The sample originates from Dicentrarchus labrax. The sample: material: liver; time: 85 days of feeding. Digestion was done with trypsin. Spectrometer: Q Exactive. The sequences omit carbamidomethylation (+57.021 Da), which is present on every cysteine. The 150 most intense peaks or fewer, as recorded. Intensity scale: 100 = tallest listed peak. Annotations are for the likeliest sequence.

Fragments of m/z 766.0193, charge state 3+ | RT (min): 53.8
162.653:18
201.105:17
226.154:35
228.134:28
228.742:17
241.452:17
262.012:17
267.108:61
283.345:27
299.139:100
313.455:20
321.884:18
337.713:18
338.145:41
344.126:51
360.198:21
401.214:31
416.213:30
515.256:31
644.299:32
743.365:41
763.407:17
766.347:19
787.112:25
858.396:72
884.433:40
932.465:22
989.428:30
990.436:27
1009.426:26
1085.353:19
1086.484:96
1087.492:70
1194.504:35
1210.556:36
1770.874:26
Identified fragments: [(401.214, "y3 +PER"), (515.256, "y4 +N"), (644.299, "y5 +E"), (743.365, "y6 +V"), (858.396, "y7 +D"), (989.428, "y8 +M"), (1086.484, "y9 +P"), (1210.556, "b10"), (299.139, "a2"), (226.154, "int. PK"), (344.126, "int. PMD"), (990.436, "y8 M+1"), (1087.492, "y9 M+1")]
Peptide matches:
* YYPKPTETTEPMDVENPER 0.90
PTMs: none | Precursor mass error: -0.2 ppm | Intensity explained: 53% | Backbone bonds with an ion: 7 of 18 | Protein: Signal transducer and activator of transcription (stat1a, A0A8C4GH99) | Protein positions: 681-699 | Taxon: Dicentrarchus labrax | Precursor neutral mass: 2295.036 Da | Order taken from the database: Y1-E10, P17-R19